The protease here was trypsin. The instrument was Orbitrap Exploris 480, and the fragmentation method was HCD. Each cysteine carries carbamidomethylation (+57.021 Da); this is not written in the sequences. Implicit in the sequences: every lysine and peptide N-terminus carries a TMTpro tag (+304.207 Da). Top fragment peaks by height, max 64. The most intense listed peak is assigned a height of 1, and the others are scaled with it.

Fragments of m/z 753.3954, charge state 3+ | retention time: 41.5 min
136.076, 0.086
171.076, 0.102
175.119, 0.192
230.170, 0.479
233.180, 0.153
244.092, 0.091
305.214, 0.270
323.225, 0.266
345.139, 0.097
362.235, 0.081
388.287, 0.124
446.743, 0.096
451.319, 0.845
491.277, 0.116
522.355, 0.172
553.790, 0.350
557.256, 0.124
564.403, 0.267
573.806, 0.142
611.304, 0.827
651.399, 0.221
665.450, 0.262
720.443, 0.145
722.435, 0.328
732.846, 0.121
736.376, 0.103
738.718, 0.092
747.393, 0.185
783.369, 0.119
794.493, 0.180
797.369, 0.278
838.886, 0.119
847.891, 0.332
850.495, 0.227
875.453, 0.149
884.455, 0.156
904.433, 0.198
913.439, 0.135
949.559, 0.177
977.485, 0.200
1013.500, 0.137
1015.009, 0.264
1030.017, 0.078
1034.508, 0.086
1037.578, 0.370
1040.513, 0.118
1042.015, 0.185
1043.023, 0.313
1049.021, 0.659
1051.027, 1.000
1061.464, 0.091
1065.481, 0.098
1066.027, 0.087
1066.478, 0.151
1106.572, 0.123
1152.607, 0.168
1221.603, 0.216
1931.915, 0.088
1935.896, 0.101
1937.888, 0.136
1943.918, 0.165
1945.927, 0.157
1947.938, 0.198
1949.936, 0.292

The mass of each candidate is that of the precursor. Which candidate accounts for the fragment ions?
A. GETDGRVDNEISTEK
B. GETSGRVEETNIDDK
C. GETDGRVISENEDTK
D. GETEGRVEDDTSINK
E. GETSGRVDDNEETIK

(E)

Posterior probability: 99%
Assigned peaks:
- tag ion, 305.214
- b1, 362.235
- b6++, 446.743
- y1, 451.319
- b2, 491.277
- b8++, 553.790
- y2, 564.403
- b9++, 611.304
- y3, 665.450
- b11++, 732.846
- b5, 736.376
- prec-H2O+++, 747.393
- y4, 794.493
- b12++, 797.369
- b13-H2O++, 838.886
- b13++, 847.891
- b6-NH3, 875.453
- y13++, 884.455
- b14++, 904.433
- y6, 1037.578
- b8, 1106.572
- y7, 1152.607
- b9, 1221.603